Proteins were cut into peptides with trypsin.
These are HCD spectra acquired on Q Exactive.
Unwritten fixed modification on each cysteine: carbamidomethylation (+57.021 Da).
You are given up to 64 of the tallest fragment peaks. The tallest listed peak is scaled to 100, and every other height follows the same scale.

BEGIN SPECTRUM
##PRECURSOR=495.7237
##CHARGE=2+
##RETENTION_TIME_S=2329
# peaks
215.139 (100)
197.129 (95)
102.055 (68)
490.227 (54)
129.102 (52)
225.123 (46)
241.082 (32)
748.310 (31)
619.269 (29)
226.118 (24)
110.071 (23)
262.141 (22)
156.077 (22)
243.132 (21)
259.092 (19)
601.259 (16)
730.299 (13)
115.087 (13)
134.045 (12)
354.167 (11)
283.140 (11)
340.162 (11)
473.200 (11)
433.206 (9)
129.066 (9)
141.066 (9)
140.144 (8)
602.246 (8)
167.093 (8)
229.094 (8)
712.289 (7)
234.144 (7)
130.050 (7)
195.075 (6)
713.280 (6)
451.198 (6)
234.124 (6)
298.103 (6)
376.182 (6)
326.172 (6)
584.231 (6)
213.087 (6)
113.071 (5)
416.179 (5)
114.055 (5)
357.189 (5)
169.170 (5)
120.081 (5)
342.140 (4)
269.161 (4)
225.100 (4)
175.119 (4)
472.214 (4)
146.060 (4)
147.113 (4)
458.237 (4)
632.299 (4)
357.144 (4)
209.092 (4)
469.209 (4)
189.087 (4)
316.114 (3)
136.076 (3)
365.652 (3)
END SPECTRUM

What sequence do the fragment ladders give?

The neutral mass calculated from the precursor m/z 495.7237 and charge 2+ is 989.433 Da.

The y ladder begins at 19.018 (water plus a proton) and is read from the C-terminus:
y1 134.045: +115.027 = D
y2 262.141: +128.096 = K
y3 376.182: +114.041 = N
y4 433.206: +57.024 = G
y5 490.227: +57.021 = G
y6 619.269: +129.042 = E
y7 748.310: +129.041 = E
From the last y ion to the intact peptide (MH+): 242.13 = tentatively E + L/I, or K + N, order unknown

Partial sequence: [gap 242.13]EEGGNKD.

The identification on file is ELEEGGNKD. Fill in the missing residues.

The gap of 242.13 is EL, calculated 242.127.
Its calculated mass is 989.430 Da, and the precursor gives 989.433.

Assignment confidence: 0.99
Peak identities: a1 at 102.055; y1 at 134.045; a2 at 215.139; b2-H2O at 225.123; int(GGN) at 229.094; int(EE-H2O) at 241.082; b2 at 243.132; int(EE) at 259.092; y2 at 262.141; int(EEG-H2O) at 298.103; int(EEG) at 316.114; b3-H2O at 354.167; int(GGNK) at 357.189; y7-H2O++ at 365.652; y3 at 376.182; y4-NH3 at 416.179; y4 at 433.206; y5-H2O at 472.214; y5-NH3 at 473.200; y5 at 490.227; y6-H2O at 601.259; y6-NH3 at 602.246; y6 at 619.269; b7-NH3 at 712.289; y7-H2O at 730.299; y7 at 748.310